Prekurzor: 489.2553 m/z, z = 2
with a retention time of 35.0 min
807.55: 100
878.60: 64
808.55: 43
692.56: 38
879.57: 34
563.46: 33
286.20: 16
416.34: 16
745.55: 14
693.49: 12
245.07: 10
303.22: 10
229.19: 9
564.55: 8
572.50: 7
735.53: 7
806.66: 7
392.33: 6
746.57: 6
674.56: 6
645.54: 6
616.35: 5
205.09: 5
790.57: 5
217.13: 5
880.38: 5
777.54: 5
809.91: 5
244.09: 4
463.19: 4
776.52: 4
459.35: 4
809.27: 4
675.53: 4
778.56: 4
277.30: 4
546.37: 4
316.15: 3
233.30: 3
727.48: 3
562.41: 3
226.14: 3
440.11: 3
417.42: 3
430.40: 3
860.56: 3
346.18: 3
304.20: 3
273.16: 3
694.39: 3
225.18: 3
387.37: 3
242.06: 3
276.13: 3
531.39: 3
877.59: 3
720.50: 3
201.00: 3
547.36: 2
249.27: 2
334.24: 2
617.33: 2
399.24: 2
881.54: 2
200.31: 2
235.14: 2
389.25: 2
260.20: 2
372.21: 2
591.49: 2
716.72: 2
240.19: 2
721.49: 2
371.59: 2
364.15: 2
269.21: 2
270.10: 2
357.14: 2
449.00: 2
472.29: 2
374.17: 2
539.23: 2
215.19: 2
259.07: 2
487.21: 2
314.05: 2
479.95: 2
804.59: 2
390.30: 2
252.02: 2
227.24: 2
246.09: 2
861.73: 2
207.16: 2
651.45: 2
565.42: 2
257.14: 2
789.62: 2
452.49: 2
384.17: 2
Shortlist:
1. VADEFIQR, high, 99%
Modifications: none | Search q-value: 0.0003 | Neutral mass: 976.496 Da | Residues whose order the peaks leave open: Q7-R8
Marked peaks: y2 303.22 | y3 416.34 | y4 563.46 | y5 692.56 | y6 807.55 | y7 878.60 | b3 286.20 | b5 562.41 | y4-NH3 546.37 | y7-H2O 860.56 | y3 iso1 417.42 | y4 iso1 564.55 | y5 iso1 693.49 | y6 iso1 808.55 | y7-H2O iso1 861.73 | y7 iso1 879.57

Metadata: Origin (species): Arabidopsis thaliana. Experimental condition: genotype: DCS4 overexpression (Flag tag); treatment: immunoprecipitation bait DCS4 (Flag tag). Digestion was done with trypsin. Which instrument and fragmentation? Orbitrap Fusion and HCD. Fragment m/z values are accurate only to about 0.5.